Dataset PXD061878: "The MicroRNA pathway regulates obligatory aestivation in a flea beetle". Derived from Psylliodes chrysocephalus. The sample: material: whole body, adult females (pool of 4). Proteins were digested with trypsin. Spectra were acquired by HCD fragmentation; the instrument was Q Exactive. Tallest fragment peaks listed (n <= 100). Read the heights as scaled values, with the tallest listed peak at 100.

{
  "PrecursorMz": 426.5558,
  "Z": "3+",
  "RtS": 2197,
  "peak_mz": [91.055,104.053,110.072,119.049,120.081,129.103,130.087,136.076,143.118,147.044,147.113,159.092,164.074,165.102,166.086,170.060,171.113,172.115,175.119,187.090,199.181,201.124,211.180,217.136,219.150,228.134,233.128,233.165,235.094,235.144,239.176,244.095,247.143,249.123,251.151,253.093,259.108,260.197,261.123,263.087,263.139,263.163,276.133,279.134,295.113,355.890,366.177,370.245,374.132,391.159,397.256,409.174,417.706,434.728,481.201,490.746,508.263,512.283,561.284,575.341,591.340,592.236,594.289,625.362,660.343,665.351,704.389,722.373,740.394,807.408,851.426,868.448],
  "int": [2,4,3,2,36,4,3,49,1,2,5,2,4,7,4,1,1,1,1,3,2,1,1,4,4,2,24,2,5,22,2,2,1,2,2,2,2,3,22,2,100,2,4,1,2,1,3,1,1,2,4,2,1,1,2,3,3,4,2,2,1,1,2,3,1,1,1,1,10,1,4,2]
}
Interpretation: YVFQDIDHLK
Reliability: 0.99
PTMs: none; Elemental formula: C60H88N14O17; Mass error: +0.3 ppm; Intensity explained: 68%
Peaks accounted for: y1 147.113, y2 260.197, y3 397.256, y4 512.283, y5 625.362, y6 740.394, y7 868.448, y7 2+ 434.728, y8 2+ 508.263, b2 263.139, y1-H2O 129.103, y1-NH3 130.087, y7-NH3 851.426, a2 235.144, VF-CO internal 219.150, QD internal 244.095, VF internal 247.143, HL internal 251.151, DH internal 253.093, FQ internal 276.133, IDH internal 366.177, FQD internal 391.159, DIDH internal 481.201, immonium H 110.072, immonium F 120.081, immonium Y 136.076